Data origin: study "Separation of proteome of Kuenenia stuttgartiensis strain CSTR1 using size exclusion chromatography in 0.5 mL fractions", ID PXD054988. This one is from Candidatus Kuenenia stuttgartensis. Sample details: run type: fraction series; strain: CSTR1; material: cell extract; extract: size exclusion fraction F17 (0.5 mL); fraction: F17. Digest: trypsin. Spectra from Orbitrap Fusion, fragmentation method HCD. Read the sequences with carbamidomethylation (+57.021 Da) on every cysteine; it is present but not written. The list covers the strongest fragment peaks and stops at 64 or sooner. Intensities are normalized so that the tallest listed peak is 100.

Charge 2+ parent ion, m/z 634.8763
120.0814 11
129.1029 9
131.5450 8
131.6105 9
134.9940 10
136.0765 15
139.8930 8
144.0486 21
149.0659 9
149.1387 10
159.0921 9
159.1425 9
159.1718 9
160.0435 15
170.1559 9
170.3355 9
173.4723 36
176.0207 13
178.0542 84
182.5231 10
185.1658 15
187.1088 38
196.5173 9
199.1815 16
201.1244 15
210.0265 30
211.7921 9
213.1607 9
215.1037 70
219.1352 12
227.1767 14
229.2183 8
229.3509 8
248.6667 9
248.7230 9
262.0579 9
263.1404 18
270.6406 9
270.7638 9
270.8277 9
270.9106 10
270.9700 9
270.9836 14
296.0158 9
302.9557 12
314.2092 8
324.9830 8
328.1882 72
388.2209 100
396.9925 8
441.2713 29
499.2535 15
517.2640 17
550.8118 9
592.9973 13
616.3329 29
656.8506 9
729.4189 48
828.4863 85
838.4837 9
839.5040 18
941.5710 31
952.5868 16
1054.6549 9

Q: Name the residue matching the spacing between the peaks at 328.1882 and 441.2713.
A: The spacing of 113.0831 matches leucine or isoleucine (L/I), whose residue mass is 113.0841.

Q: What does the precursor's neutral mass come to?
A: A neutral mass of 1267.738 Da follows from (m/z − 1.00728) × 2.

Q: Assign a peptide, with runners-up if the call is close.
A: DVLIVIVEPGSK (confident, 99%)

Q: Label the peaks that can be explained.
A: 129.10 = y1-H2O | 185.17 = internal VL-CO | 187.11 = a2 | 199.18 = internal LI-CO | 213.16 = internal VL | 215.10 = b2 | 227.18 = internal LI | 328.19 = b3 | 388.22 = y4 | 441.27 = b4 | 499.25 = y5-H2O | 517.26 = y5 | 616.33 = y6 | 729.42 = y7 | 828.49 = y8 | 941.57 = y9 | 1054.65 = y10

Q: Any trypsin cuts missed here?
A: It has none.